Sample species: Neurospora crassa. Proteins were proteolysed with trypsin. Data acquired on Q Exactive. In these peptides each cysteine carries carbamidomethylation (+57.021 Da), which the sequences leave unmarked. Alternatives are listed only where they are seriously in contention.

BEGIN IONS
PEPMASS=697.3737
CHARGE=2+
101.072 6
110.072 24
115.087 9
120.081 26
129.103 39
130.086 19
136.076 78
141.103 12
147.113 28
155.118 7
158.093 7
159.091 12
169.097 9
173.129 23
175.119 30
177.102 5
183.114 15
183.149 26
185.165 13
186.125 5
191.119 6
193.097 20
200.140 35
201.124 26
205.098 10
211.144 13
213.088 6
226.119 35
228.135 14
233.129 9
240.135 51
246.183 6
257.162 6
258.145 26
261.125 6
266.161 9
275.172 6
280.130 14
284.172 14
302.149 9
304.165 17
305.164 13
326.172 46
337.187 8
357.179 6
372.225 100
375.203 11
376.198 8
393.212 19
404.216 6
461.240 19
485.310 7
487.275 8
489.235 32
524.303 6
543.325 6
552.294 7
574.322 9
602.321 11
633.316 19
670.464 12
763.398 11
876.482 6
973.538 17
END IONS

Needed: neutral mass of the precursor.
A neutral mass of 1392.733 Da follows from (m/z − 1.00728) × 2.

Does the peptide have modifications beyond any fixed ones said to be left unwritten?
No, nothing to report.

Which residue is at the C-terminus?
K (lysine).

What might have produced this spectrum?
ISGYPLDYIPQK
Reliability: 99%

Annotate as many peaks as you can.
imm. Q 101.072; y_1-18 129.103; y_1-17 130.086; imm. Y 136.076; y_1 147.113; a_2 173.129; b_2-18 183.114; b_2 201.124; b_3-18 240.135; y_2-18 257.162; b_3 258.145; y_2 275.172; int. PLD 326.172; y_3 372.225; y_4 485.310; y_8^2 487.275; int. YPLD 489.235; int. PLDYI 602.321; y_6 763.398; y_7 876.482; y_8 973.538

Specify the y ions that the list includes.
y1, y2, y3, y4, y6, y7 and y8.

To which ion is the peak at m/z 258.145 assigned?
m/z 258.145 corresponds to b_3, i.e. the first 3 residues (ISG), charge 1+.